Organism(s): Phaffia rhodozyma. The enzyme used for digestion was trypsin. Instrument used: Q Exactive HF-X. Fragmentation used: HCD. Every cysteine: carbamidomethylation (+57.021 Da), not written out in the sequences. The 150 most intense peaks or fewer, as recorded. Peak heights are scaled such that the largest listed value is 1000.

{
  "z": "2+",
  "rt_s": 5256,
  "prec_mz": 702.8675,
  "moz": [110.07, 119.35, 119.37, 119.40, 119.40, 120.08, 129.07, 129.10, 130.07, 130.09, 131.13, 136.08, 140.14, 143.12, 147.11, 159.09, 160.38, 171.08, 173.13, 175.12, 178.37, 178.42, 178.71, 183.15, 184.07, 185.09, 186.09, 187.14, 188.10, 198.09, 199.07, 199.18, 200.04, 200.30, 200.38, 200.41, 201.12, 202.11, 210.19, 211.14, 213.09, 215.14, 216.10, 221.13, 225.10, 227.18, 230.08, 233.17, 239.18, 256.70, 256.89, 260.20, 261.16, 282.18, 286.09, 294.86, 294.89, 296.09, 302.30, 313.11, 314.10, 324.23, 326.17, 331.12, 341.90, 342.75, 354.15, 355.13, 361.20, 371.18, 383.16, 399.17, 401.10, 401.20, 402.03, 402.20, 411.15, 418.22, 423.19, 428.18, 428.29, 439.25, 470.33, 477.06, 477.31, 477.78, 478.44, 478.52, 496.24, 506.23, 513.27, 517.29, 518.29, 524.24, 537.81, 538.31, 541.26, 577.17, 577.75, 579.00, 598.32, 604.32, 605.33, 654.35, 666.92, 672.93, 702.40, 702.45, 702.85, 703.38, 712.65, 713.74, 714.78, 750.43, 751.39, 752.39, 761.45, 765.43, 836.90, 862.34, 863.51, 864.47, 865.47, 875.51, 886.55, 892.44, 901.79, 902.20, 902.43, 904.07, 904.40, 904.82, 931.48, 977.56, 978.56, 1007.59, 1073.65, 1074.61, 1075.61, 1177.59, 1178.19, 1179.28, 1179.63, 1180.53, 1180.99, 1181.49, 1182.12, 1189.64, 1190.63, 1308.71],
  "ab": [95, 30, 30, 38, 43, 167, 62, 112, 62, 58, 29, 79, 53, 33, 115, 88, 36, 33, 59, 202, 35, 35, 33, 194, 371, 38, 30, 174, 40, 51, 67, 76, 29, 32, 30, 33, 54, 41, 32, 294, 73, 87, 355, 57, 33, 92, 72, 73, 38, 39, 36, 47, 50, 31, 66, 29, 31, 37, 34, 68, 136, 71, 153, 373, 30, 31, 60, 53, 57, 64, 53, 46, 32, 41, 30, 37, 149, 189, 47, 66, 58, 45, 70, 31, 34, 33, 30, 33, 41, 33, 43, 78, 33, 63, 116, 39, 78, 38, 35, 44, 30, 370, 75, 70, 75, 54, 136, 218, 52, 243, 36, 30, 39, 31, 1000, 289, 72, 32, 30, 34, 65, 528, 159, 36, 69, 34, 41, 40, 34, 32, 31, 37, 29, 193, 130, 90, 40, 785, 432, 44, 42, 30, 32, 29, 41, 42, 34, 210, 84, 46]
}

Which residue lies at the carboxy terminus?
Residue: arginine (R).

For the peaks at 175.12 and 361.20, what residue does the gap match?
A difference of 186.08 is observed; it matches tryptophan (W), residue mass 186.08.

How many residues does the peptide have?
It has 12 residues.

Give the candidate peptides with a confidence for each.
TNDPLIFSVGWR
P(correct): 99%
Alternative assignments: none in contention

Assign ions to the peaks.
y1 = 175.12, y2 = 361.20, y3 = 418.22, y4 = 517.29, y5 = 604.32, y6 = 751.39, y7 = 864.47, y8 = 977.56, y9 = 1074.61, y9(2+) = 537.81, y10 = 1189.64, b2 = 216.10, b3 = 331.12, b4 = 428.18, b5 = 541.26, b6 = 654.35, y3-NH3 = 401.20, b2-H2O = 198.09, b2-NH3 = 199.07, b3-H2O = 313.11, b3-NH3 = 314.10, b4-NH3 = 411.15, b5-NH3 = 524.24, a2 = 188.10, a5 = 513.27, internal-PL-CO = 183.15, internal-DP-CO = 185.09, internal-LI-CO = 199.18, internal-PL = 211.14, internal-DP = 213.09, internal-LI = 227.18, internal-ND = 230.08, internal-IF-CO = 233.17, internal-IF = 261.16, internal-PLI = 324.23, internal-DPL = 326.17, internal-DPLI = 439.25, imm(F) = 120.08, imm(W) = 159.09, y4 iso1 = 518.29, y9(2+) iso1 = 538.31, y5 iso1 = 605.33, y6 iso1 = 752.39, y7 iso1 = 865.47, y8 iso1 = 978.56, y9 iso1 = 1075.61

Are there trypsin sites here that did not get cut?
None.

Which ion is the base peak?
The peak at m/z 751.39 is y6: the last 6 residues (FSVGWR), charge 1+.

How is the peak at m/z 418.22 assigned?
m/z 418.22 is due to y3, that is, the last 3 residues (GWR), charge 1+.